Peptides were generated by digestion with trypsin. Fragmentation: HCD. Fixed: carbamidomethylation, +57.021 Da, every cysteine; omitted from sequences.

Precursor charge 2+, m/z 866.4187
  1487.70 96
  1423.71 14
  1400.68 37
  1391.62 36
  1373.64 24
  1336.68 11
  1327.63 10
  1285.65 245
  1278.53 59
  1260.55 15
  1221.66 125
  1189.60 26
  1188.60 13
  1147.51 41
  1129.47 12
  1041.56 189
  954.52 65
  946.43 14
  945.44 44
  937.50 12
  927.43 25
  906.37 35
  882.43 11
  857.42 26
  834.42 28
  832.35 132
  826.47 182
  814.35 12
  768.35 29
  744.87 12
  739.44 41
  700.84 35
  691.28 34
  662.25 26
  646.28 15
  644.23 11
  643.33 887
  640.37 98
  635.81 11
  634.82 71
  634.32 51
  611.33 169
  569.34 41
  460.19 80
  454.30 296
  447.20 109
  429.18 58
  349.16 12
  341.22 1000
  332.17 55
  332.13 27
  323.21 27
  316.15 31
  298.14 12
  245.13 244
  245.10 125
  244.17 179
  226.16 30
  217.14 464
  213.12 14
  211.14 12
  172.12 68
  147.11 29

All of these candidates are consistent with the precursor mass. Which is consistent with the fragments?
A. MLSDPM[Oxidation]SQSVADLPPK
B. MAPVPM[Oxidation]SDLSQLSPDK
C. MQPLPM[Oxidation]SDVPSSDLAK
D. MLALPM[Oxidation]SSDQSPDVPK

Answer A: MLSDPM[Oxidation]SQSVADLPPK. Match counts for b and y ions: 23 for A, 2 for B, 1 for C and 4 for D.

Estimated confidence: firm, 99%
Ions assigned:
341.22  y3
643.33  y12^2+
217.14  a2
454.30  y4
1285.65  y12
245.13  b2
1041.56  y10
826.47  y8
244.17  y2
611.33  y12-64^2+
1221.66  y12-64
245.10  int(PM[Oxidation])
447.20  b4
640.37  y6
1487.70  y14
460.19  int(PM[Oxidation]SQ)
634.82  y12-18^2+ isotope
954.52  y9
1278.53  b12
429.18  b4-18
332.17  b3
634.32  y12-18^2+
569.34  y5
739.44  y7
1400.68  y13
1391.62  b13
906.37  b8
700.84  y13^2+
691.28  b6
316.15  int(LSD)
226.16  y2-18
147.11  y1
834.42  p-64^2+
323.21  y3-18
332.13  int(PM[Oxidation]S)
857.42  p-18^2+
1423.71  y14-64
1188.60  y11
298.14  int(LSD-18)
211.14  int(LP)
937.50  y9-17
1336.68  y13-64
1327.63  b13-64